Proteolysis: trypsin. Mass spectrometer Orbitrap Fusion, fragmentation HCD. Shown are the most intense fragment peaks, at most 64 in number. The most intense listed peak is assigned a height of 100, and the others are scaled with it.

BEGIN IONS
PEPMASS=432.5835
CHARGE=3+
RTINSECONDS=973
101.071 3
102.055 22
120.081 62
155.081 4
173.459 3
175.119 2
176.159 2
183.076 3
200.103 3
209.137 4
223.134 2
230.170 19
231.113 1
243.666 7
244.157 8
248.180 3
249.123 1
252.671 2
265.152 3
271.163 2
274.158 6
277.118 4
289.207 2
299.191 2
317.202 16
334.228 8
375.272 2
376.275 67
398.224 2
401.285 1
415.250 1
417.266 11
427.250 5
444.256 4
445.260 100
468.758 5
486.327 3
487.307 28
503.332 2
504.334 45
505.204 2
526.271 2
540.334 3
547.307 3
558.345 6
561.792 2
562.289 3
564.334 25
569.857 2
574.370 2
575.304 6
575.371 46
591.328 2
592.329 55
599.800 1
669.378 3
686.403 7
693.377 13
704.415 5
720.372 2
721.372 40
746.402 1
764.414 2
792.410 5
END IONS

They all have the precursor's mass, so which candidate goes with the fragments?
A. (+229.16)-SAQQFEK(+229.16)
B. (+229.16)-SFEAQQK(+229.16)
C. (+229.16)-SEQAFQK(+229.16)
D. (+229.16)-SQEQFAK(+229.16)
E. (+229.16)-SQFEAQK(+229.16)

E; (+229.16)-SQFEAQK(+229.16).

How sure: firm
Assigned peaks: 376.275 is y1+, 504.334 is y2+, 252.671 is y2++, 575.371 is y3+, 704.415 is y4+, 317.202 is b1+, 445.260 is b2+, 592.329 is b3+, 721.372 is b4+, 792.410 is b5+, 486.327 is y2-H2O+, 487.307 is y2-NH3+, 244.157 is y2-NH3++, 558.345 is y3-NH3+, 686.403 is y4-H2O+, 427.250 is b2-H2O+, 575.304 is b3-NH3+, 289.207 is a1+, 417.266 is a2+, 564.334 is a3+, 693.377 is a4+, 764.414 is a5+, 200.103 is internal AQ, 249.123 is internal FE-CO, 277.118 is internal FE, 101.071 is imm. Q, 102.055 is imm. E, 120.081 is imm. F, 230.170 is intact tag